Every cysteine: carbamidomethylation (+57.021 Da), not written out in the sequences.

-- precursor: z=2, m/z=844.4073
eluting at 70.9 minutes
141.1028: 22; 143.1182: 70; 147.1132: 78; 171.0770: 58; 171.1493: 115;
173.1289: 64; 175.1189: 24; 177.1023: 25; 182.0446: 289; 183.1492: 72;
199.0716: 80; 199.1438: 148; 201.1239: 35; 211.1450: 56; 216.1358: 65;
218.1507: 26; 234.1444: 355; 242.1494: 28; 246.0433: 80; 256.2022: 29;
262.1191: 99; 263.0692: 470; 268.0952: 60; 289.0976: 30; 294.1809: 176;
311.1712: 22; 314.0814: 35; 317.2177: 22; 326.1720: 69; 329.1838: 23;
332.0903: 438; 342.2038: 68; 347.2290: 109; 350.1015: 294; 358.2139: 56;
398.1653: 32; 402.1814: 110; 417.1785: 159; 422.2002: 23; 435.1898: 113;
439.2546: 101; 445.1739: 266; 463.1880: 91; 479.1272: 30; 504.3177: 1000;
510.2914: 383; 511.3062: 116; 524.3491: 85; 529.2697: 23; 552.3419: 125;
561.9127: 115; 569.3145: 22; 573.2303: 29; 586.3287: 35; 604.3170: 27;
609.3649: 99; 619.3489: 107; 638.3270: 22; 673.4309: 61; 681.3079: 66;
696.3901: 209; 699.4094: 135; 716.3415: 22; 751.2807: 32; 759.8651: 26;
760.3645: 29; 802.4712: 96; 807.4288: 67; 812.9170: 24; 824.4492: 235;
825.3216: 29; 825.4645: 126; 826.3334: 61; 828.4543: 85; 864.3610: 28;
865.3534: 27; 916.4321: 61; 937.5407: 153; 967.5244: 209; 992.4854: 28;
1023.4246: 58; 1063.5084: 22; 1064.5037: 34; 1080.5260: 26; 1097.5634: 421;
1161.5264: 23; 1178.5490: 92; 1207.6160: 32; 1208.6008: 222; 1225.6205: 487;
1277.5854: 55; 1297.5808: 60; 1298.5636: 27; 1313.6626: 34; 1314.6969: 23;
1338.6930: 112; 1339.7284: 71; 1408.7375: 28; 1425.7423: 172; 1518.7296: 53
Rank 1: DM[+15.9949]SIQCIQSVYISK
Match confidence: 0.99
Could also be: none in contention
PTMs: oxidation on M2; Calculated monoisotopic mass: 1686.7957 Da; Mass error: +2.6 ppm; Protein's organism: Homo sapiens; Observed mass: 1686.800 Da; Stretches of unproven order: D1-M2
Interpreted peaks:
y(1)	147.1132
internal SI-CO	173.1289
b(2)-CH4SO	199.0716
internal SI	201.1239
y(2)-H2O	216.1358
y(2)	234.1444
internal IQ	242.1494
b(2)	263.0692
internal QC	289.0976
internal SIQ-H2O	311.1712
internal SIQ	329.1838
b(3)-H2O	332.0903
y(3)	347.2290
b(3)	350.1015
internal IQC	402.1814
a(4)	435.1898
b(4)-H2O	445.1739
b(4)	463.1880
y(4)	510.2914
b(5)-H2O	573.2303
y(10)-H2O 2+	604.3170
y(5)	609.3649
y(6)	696.3901
b(6)	751.2807
y(7)-NH3	807.4288
y(7)	824.4492
b(7)	864.3610
y(8)	937.5407
y(9)-NH3	1080.5260
y(9)	1097.5634
y(10)-H2O	1207.6160
y(10)-NH3	1208.6008
y(10)	1225.6205
b(11)-CH4SO	1277.5854
y(11)	1338.6930
y(12)	1425.7423

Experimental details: The sample comes from Homo sapiens. The sample: strain: NB4; material: cells; medium: RPMI-1640; method: label-free nanoLC-MS/MS, Q Exactive, Top10 HCD. Fragmentation used: HCD.